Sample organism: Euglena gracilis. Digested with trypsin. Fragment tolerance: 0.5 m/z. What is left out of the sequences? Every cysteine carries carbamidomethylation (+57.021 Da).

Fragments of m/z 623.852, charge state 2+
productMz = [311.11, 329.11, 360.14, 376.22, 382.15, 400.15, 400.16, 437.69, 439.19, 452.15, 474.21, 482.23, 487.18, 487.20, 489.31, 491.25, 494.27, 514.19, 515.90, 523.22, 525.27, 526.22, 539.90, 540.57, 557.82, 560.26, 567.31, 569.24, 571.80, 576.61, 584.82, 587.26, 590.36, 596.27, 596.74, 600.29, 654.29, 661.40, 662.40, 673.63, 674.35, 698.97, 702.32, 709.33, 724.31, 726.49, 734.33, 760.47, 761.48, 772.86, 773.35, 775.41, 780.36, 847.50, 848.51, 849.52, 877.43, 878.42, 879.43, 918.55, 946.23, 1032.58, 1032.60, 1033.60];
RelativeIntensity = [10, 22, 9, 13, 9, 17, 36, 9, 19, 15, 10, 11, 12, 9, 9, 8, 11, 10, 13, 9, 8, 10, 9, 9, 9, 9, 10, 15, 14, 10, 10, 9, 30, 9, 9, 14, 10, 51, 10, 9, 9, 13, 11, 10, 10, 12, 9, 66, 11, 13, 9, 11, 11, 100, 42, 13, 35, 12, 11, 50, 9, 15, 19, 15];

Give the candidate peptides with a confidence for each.
DVNASVATIKTK
Chance of being right: 99%
Alternative assignments: nothing close

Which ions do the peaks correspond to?
311.11 (b3-H2O), 329.11 (b3), 376.22 (y3), 382.15 (b4-H2O), 400.16 (b4), 487.18 (b5), 489.31 (y4), 569.24 (b6-NH3), 590.36 (y5), 661.40 (y6), 662.40 (y6 isotope), 760.47 (y7), 761.48 (y7 isotope), 847.50 (y8), 848.51 (y8 isotope), 918.55 (y9), 1032.60 (y10), 1033.60 (y10 isotope)

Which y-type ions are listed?
y3, y4, y5, y6, y7, y8, y9 and y10.

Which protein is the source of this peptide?
Tubulin alpha chain (TUBA, P33625), residues 327 to 338 (shared; other genes: 1).

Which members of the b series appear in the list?
b3, b4 and b5.